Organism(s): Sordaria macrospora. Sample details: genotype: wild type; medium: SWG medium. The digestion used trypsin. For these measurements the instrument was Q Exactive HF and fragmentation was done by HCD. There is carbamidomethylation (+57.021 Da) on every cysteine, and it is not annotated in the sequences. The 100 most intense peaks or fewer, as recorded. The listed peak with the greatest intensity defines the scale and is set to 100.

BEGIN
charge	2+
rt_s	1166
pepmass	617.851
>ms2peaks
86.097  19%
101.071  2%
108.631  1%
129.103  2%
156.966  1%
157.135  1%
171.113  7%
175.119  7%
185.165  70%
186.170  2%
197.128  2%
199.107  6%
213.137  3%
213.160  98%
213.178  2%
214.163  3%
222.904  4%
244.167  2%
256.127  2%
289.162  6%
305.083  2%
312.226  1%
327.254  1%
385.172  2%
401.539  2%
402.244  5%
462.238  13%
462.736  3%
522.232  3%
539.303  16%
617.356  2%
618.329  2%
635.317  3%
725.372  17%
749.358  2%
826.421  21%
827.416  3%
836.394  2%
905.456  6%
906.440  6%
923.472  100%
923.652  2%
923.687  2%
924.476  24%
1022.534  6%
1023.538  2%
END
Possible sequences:
1) VLVPTGEHINR: 99%
Modifications: none
Molecular formula: C54H91N17O16
Share of listed intensity explained: 92%
Cleavages seen: 8 of 10
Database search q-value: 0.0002
Organism: Sordaria macrospora
Measured neutral mass: 1233.687 Da
Annotation:
mz,ion
86.097,imm. L/I
171.113,int. PT-CO
175.119,y1+
185.165,a2+
186.170,a2+ M+1
197.128,int. VP
199.107,int. PT
213.160,b2+
214.163,b2+ M+1
256.127,int. PTG
289.162,y2+
312.226,b3+
385.172,int. PTGE
402.244,y3+
462.238,y8++
462.736,y8++ M+1
522.232,int. PTGEH
539.303,y4+
635.317,int. PTGEHI
725.372,y6+
826.421,y7+
905.456,y8-H2O+
906.440,y8-NH3+
923.472,y8+
924.476,y8+ M+1
1022.534,y9+
1023.538,y9+ M+1